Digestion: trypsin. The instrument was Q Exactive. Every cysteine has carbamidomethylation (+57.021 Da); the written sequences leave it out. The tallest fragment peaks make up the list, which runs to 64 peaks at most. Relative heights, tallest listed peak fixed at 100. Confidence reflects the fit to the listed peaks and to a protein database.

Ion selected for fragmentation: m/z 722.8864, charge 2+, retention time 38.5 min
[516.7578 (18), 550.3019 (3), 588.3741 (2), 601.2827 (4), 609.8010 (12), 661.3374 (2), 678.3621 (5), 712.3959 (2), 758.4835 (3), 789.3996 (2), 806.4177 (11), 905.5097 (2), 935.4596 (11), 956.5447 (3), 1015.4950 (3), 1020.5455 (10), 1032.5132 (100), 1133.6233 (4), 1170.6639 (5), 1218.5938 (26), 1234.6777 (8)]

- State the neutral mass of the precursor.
  Neutral mass: 1443.758 Da; formula: (m/z − 1.00728) × 2.

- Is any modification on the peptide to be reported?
  Nope.

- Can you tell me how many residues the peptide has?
  11 residues.

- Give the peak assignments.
  m/z 550.3019: y_4
m/z 678.3621: y_5 +Q
m/z 806.4177: y_6 +Q
m/z 935.4596: y_7 +E
m/z 1032.5132: y_8 +P
m/z 516.7578: y_8(2+)
m/z 1218.5938: y_9 +W
m/z 609.8010: y_9(2+)
m/z 661.3374: y_5-17
m/z 1015.4950: y_8-17
m/z 601.2827: y_9-17(2+)

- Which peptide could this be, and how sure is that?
  LIWPEQQEFVR (prob. 99%)